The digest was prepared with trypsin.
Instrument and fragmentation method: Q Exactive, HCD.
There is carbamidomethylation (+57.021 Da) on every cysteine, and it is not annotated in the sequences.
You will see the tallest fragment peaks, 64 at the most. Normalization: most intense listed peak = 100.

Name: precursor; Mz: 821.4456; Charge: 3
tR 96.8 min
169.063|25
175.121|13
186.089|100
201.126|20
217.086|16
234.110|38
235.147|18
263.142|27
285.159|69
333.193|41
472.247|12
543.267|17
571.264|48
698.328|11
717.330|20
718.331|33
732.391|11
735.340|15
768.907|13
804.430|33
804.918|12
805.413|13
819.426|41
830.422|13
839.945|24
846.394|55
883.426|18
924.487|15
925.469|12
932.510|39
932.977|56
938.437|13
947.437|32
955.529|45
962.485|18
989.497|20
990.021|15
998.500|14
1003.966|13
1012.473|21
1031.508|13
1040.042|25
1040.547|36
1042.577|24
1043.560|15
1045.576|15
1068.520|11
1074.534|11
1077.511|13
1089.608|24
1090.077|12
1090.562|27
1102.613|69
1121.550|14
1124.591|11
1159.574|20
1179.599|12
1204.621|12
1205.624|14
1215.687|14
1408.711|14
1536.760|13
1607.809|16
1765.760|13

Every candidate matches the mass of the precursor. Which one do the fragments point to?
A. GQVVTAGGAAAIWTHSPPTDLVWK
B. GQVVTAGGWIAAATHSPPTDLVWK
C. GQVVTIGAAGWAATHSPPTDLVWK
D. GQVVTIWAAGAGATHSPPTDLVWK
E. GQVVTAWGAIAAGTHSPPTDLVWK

The answer is D, GQVVTIWAAGAGATHSPPTDLVWK. Counting the matched b and y ions gives 9 for A, 10 for B, 11 for C, 14 for D and 9 for E.

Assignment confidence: firm
Explained peaks:
ion	m/z
b2	186.089
b3	285.159
y18++	932.977
y8	955.529
y2	333.193
y20++ isotope	1040.547
y16++	804.430
b2-NH3	169.063
y20++	1040.042
y17++	839.945
y9	1042.577
y19++	989.497
y16	1607.809
y13	1408.711
y15	1536.760
y20-NH3++	1031.508
y15++	768.907
y10	1179.599